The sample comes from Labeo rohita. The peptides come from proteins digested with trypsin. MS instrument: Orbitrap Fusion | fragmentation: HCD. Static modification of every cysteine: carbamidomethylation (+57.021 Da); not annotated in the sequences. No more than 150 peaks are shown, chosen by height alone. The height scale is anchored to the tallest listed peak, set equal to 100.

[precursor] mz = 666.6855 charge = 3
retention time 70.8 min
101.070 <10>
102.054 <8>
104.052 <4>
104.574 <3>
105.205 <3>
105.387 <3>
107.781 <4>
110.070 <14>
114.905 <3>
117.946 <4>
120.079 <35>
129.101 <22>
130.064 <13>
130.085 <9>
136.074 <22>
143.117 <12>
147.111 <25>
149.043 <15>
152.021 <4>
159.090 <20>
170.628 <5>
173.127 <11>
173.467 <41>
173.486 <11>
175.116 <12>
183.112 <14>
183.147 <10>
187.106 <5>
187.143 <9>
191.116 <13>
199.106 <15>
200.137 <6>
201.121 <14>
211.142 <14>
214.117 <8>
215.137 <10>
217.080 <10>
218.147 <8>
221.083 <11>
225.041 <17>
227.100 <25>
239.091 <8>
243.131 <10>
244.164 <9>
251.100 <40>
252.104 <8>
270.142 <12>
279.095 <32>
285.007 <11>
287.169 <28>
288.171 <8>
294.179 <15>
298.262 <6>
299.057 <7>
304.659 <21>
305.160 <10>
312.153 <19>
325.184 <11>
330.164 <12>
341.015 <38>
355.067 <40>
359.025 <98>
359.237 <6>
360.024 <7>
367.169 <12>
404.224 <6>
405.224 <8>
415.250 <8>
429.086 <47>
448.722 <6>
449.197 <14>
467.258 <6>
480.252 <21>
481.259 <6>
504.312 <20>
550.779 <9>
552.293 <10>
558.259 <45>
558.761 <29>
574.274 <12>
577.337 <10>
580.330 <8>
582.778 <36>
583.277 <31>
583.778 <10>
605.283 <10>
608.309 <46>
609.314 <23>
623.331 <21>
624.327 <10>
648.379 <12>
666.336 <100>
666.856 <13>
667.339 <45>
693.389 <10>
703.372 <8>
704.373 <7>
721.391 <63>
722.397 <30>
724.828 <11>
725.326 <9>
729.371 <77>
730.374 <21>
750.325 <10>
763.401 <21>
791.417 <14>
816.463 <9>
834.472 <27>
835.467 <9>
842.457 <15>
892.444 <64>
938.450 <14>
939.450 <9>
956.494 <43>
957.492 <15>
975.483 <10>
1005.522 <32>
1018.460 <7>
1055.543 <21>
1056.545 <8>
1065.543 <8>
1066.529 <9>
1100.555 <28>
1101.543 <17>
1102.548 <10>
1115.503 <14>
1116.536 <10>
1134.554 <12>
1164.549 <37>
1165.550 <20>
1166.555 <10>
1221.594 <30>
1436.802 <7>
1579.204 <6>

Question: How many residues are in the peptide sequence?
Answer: 17 residues long.

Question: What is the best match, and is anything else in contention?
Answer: HTQIQILPEM(+15.99)GETPLFK
Est. probability: 0.99

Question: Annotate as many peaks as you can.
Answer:
ion	m/z
Q immonium	101.070
E immonium	102.054
M immonium	104.052
H immonium	110.070
F immonium	120.079
y1-H2O	129.101
y1-NH3	130.085
y1	147.111
y2	294.179
b5++	304.659
b5++ iso1	305.160
b3	367.169
b4	480.252
b4 iso1	481.259
y4	504.312
y10-CH4SO++	550.779
y10++	582.778
y10++ iso1	583.277
y10++ iso2	583.778
b5	608.309
b5 iso1	609.314
b6	721.391
b6 iso1	722.397
y7	791.417
b7-H2O	816.463
b7	834.472
b7 iso1	835.467
y8	938.450
y8 iso1	939.450
y10-CH4SO	1100.555
y10	1164.549
y10 iso1	1165.550
y10 iso2	1166.555

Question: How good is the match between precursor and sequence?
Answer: The calculated value is m/z 666.6837, and the resulting error is +2.7 ppm.

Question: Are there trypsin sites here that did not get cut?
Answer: There are none.

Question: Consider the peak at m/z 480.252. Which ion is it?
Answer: The peak at m/z 480.252 is assigned to b4, which represents the first 4 residues (HTQI), charge 1+.